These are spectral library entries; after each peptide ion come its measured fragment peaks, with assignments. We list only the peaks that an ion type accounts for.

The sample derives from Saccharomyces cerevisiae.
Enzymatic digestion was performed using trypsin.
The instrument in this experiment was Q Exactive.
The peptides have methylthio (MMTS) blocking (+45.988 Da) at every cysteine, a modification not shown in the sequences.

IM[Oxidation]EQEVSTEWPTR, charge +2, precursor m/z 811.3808
175.119 (203) <y1>; 197.128 (112) <b2-CH4SO>; 229.118 (108) <EV internal>; 258.108 (166) <EQ internal>; 261.126 (605) <b2>
277.084 (100) <M[Oxidation]E internal>; 326.169 (144) <b3-CH4SO>; 356.192 (124) <y3-NH3>; 373.219 (737) <y3>; 390.170 (176) <b3>
559.294 (370) <y4>; 688.344 (114) <y5>; 789.385 (375) <y6>; 876.418 (999) <y7>; 975.489 (566) <y8>
1104.536 (598) <y9>; 1232.585 (379) <y10>; 1361.634 (918) <y11>
Estimated probability: 0.99

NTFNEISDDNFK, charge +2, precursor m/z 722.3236
120.081 (718) <imm(F)>; 129.102 (999) <y1-H2O>; 130.086 (200) <y1-NH3>; 147.112 (462) <y1>; 188.102 (421) <a2>
198.086 (156) <b2-H2O>; 216.097 (558) <b2>; 725.307 (610) <y6>; 838.393 (538) <y7>; 967.434 (177) <y8>
1081.471 (410) <y9>
Estimated probability: 0.99

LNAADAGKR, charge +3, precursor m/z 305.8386
84.081 (180) <imm(K-NH3)>; 86.097 (999) <imm(L/I)>; 87.056 (20) <imm(N)>; 88.040 (37) <imm(D)>; 115.087 (105) <AA-CO internal>
143.082 (64) <AA internal>; 158.092 (143) <y1-NH3>; 175.119 (112) <y1>; 186.087 (96) <NA internal>; 216.141 (31) <y4²⁺>
303.214 (20) <y2>; 309.171 (29) <y6²⁺>; 344.693 (25) <y7²⁺>; 360.236 (108) <y3>; 393.202 (25) <y8-NH3²⁺>
431.271 (173) <y4>; 546.297 (236) <y5>; 617.338 (139) <y6>
Estimated probability: 0.99

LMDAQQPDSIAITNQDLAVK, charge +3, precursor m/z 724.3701
173.127 (145) <SI-CO internal>; 187.144 (77) <IT-CO internal>; 201.123 (82) <SI internal>; 213.086 (126) <PD internal>; 215.138 (135) <IT internal>
216.099 (51) <TN internal>; 217.136 (249) <a2>; 243.109 (60) <NQ internal>; 245.130 (74) <b2>; 246.181 (153) <y2>
257.125 (55) <QQ internal>; 282.108 (165) <PDS-H2O internal>; 300.119 (207) <PDS internal>; 300.153 (66) <DLA internal>; 315.132 (69) <DAQ internal>
317.217 (140) <y3>; 344.156 (46) <TNQ internal>; 360.159 (183) <b3>; 430.303 (141) <y4>; 431.191 (69) <b4>
444.743 (62) <y8²⁺>; 459.181 (60) <TNQD internal>; 545.328 (202) <y5>; 559.254 (141) <b5>; 670.289 (61) <b6-NH3>
673.384 (188) <y6>; 687.312 (342) <b6>; 787.428 (471) <y7>; 888.478 (999) <y8>; 968.415 (208) <b9-H2O>
984.529 (53) <y9-NH3>; 986.421 (217) <b9>; 1001.562 (455) <y9>; 1055.580 (64) <y10-NH3>; 1072.591 (339) <y10>
1081.481 (61) <b10-H2O>; 1170.553 (124) <b11>
Estimated probability: 0.99

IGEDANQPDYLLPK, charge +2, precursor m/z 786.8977
129.102 (278) <y1-H2O>; 130.086 (64) <y1-NH3>; 136.075 (246) <imm(Y)>; 147.112 (174) <y1>; 171.112 (167) <b2>
186.086 (48) <AN internal>; 187.070 (184) <GE internal>; 226.154 (180) <y2-H2O>; 244.165 (999) <y2>; 300.156 (51) <b3>
302.098 (148) <GED internal>; 357.250 (177) <y3>; 373.133 (70) <GEDA internal>; 376.149 (177) <PDY internal>; 415.181 (78) <b4>
470.336 (43) <y4>; 489.235 (197) <PDYL internal>; 583.237 (50) <b6-NH3>; 600.265 (69) <b6>; 602.316 (279) <PDYLL internal>
633.395 (159) <y5>; 728.317 (77) <b7>; 845.474 (725) <y7>; 956.520 (125) <y8-NH3>; 973.539 (66) <y8>
1087.579 (147) <y9>
Estimated probability: 0.99

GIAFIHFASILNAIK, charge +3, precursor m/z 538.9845
120.081 (100) <imm(F)>; 129.102 (63) <y1-H2O>; 130.086 (58) <y1-NH3>; 143.118 (999) <a2>; 147.113 (106) <y1>
171.112 (222) <b2>; 191.117 (77) <AF-CO internal>; 219.112 (84) <AF internal>; 223.154 (20) <IH-CO internal>; 228.133 (24) <LN internal>
242.149 (49) <b3>; 251.150 (83) <IH internal>; 257.139 (18) <HF-CO internal>; 260.195 (43) <y2>; 285.134 (68) <HF internal>
299.170 (45) <LNA internal>; 331.232 (18) <y3>; 398.217 (75) <FIH internal>; 445.276 (50) <y4>; 469.256 (109) <AFIH internal>
557.324 (124) <y10²⁺>; 613.866 (12) <y11²⁺>; 614.365 (15) <y11²⁺ M+1>; 722.921 (37) <y13²⁺>; 829.511 (211) <y8>
976.582 (258) <y9>; 1096.620 (15) <y10-NH3>; 1113.636 (63) <y10>
Estimated probability: 0.99